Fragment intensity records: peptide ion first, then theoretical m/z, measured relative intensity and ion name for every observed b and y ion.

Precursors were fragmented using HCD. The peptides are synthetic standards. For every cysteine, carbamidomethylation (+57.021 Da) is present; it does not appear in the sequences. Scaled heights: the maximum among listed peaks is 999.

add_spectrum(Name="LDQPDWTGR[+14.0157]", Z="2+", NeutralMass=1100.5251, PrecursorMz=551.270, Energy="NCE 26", peak_list=[(189.135,20,"y1"),(229.118,160,"b2"),(246.156,80,"y2"),(324.659,10,"y5(2+)"),(347.204,120,"y3"),(357.177,220,"b3"),(373.185,110,"y6(2+)"),(437.214,50,"y7(2+)"),(533.283,110,"y4"),(648.310,80,"y5"),(745.363,999,"y6"),(856.384,70,"b7"),(873.421,50,"y7"),(988.448,60,"y8")])

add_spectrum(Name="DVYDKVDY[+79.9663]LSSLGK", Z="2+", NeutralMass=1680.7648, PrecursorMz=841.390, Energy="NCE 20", peak_list=[(147.113,60,"y1"),(204.134,559,"y2"),(215.103,80,"b2"),(491.282,260,"y5"),(493.193,270,"b4"),(595.297,609,"y10(2+)"),(604.366,80,"y6"),(621.288,120,"b5"),(652.810,370,"y11(2+)"),(720.356,350,"b6"),(734.342,999,"y12(2+)"),(783.876,979,"y13(2+)"),(835.383,450,"b7"),(847.396,400,"y7"),(962.423,549,"y8"),(1061.491,549,"y9"),(1078.413,110,"b8"),(1189.586,260,"y10"),(1191.497,290,"b9"),(1478.645,300,"b12")])

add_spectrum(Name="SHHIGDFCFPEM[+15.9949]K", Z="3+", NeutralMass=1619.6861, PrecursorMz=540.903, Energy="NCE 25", peak_list=[(147.113,20,"y1"),(225.098,30,"b2"),(260.625,150,"y4(2+)"),(266.635,20,"b5(2+)"),(294.148,110,"y2"),(324.148,160,"b6(2+)"),(334.160,120,"y5(2+)"),(362.157,70,"b3"),(397.683,170,"b7(2+)"),(414.175,80,"y6(2+)"),(423.191,80,"y3"),(475.241,60,"b4"),(477.698,549,"b8(2+)"),(487.709,60,"y7(2+)"),(520.244,999,"y4"),(532.263,30,"b5"),(551.232,220,"b9(2+)"),(630.275,10,"y10(2+)"),(647.290,180,"b6"),(664.280,40,"b11(2+)"),(667.312,470,"y5"),(698.805,30,"y11(2+)"),(737.798,20,"b12(2+)"),(794.358,200,"b7"),(827.343,170,"y6"),(954.389,210,"b8"),(974.411,30,"y7"),(1101.457,60,"b9")])

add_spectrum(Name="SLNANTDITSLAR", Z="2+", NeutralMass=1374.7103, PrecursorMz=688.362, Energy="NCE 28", peak_list=[(175.119,110,"y1"),(201.123,509,"b2"),(246.156,150,"y2"),(315.166,460,"b3"),(359.240,70,"y3"),(386.203,290,"b4"),(446.272,220,"y4"),(495.764,30,"y9(2+)"),(500.246,60,"b5"),(531.283,20,"y10(2+)"),(547.320,519,"y5"),(588.304,150,"y11(2+)"),(601.294,60,"b6"),(644.846,20,"y12(2+)"),(660.404,350,"y6"),(716.321,30,"b7"),(775.431,569,"y7"),(829.405,20,"b8"),(876.479,719,"y8"),(930.453,10,"b9"),(990.521,999,"y9"),(1061.559,529,"y10"),(1175.601,470,"y11")])

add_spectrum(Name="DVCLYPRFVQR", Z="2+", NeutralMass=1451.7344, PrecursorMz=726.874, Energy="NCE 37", peak_list=[(175.119,752,"y1"),(215.103,235,"b2"),(303.178,82,"y2"),(375.133,999,"b3"),(401.738,188,"y6(2+)"),(402.246,94,"y3"),(483.269,176,"y7(2+)"),(488.217,118,"b4"),(539.811,118,"y8(2+)"),(549.314,176,"y4"),(619.827,176,"y9(2+)"),(669.361,905,"y10(2+)"),(802.468,94,"y6"),(965.532,59,"y7"),(1051.503,24,"b8"),(1150.571,47,"b9"),(1278.630,118,"b10")])

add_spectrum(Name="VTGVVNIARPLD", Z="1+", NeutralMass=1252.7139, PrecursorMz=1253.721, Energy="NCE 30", peak_list=[(258.145,240,"b3"),(357.213,500,"b4"),(456.282,170,"b5"),(500.283,999,"y4"),(570.325,400,"b6"),(571.320,420,"y5"),(683.409,549,"b7"),(684.404,260,"y6"),(754.446,470,"b8"),(798.447,230,"y7"),(1053.605,200,"y10")])

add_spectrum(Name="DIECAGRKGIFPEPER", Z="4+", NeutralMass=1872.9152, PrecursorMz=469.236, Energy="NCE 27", peak_list=[(175.119,160,"y1"),(229.118,200,"b2"),(304.162,40,"y2"),(314.158,220,"y5(2+)"),(358.161,30,"b3"),(387.693,80,"y6(2+)"),(401.214,999,"y3"),(416.545,10,"b11(3+)"),(429.239,10,"y11(3+)"),(448.896,20,"b12(3+)"),(452.918,20,"y12(3+)"),(506.261,140,"y13(3+)"),(530.257,70,"y4"),(536.793,20,"y9(2+)"),(549.275,849,"y14(3+)"),(550.779,40,"b10(2+)"),(586.970,30,"y15(3+)"),(624.314,200,"b11(2+)"),(627.310,290,"y5"),(643.354,30,"y11(2+)"),(678.873,110,"y12(2+)"),(737.361,30,"b13(2+)"),(774.378,40,"y6")])